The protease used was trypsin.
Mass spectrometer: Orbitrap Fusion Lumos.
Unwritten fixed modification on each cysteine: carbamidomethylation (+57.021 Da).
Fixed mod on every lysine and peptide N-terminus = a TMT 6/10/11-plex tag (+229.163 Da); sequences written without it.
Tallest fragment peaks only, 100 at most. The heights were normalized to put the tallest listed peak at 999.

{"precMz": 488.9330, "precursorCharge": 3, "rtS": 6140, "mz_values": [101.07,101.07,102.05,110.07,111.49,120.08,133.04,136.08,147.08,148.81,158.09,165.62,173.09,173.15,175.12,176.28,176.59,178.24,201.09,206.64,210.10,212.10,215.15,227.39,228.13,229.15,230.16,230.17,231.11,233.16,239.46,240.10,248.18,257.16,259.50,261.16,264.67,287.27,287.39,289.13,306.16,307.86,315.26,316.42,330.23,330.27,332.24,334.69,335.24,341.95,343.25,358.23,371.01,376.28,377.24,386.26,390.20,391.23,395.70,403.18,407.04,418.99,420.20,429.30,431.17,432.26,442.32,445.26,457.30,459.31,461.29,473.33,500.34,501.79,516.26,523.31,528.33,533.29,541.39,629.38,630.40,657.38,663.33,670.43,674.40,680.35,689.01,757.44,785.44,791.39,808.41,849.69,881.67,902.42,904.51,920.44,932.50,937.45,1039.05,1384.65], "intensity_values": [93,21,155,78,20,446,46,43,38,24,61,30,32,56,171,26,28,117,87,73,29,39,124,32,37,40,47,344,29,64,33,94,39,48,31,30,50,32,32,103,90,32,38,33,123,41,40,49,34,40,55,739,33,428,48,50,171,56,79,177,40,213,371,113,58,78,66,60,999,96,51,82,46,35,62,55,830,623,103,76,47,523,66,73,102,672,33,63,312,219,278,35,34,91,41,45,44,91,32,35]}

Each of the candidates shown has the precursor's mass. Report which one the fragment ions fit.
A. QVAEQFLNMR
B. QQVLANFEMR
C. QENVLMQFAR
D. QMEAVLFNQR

A, namely QVAEQFLNMR. The number of matched b and y ions is 13 for A, 3 for B, 2 for C and 2 for D.

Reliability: near certain, 99%
Peak identities: b2 (457.30) | b3 (528.33) | b1 (358.23) | y5 (680.35) | y4 (533.29) | b4 (657.38) | imm. F (120.08) | y3 (420.20) | whole tag (230.17) | b5 (785.44) | y6 (808.41) | y6-NH3 (791.39) | y3-NH3 (403.18) | y1 (175.12) | imm. E (102.05) | a1 (330.23) | a2 (429.30) | y2-NH3 (289.13) | imm. Q (101.07) | y7 (937.45) | y2 (306.16) | internal AE (201.09) | a4 (629.38) | y5-NH3 (663.33) | internal FL-CO (233.16) | a5 (757.44) | y4-NH3 (516.26) | y1-NH3 (158.09) | a3 (500.34) | b6 (932.50) | a6 (904.51) | internal LN (228.13) | internal AE-CO (173.09) | internal FL (261.16)